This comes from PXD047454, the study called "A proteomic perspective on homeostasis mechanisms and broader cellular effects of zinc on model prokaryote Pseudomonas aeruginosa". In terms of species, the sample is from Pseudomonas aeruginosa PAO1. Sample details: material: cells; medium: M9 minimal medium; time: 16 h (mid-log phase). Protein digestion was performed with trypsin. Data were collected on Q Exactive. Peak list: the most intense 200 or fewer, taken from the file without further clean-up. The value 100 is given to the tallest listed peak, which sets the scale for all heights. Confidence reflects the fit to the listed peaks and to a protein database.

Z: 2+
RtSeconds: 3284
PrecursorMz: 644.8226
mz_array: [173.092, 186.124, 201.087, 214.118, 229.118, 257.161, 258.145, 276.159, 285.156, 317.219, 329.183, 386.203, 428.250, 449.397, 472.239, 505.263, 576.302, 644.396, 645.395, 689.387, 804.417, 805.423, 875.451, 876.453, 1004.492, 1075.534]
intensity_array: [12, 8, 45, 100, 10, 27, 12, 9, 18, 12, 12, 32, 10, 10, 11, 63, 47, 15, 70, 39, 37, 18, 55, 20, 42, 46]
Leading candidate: GGVAEADIATQEK, probability 0.99
Modified residues: none; Formula: C53H89N15O22; Precursor error: -0.0 ppm; Intensity explained: 82%; Cleavages seen: 8 of 12; Source protein: Leucine--tRNA ligase (leuS, Q9HX33); Taxon: Pseudomonas aeruginosa; Order not fixed by the main ion series: G1-V3, T10-Q11, E12-K13
Peak labels: 214.118 (b3) | 505.263 (y4) | 875.451 (y8) | 576.302 (y5) | 1075.534 (y10) | 201.087 (internal AE) | 1004.492 (y9) | 689.387 (y6) | 804.417 (y7) | 386.203 (y3-H2O) | 257.161 (a4) | 876.453 (y8 13C) | 285.156 (b4) | 805.423 (y7 13C) | 173.092 (internal AT) | 258.145 (y2-H2O) | 229.118 (internal DI) | 276.159 (y2) | 186.124 (a3)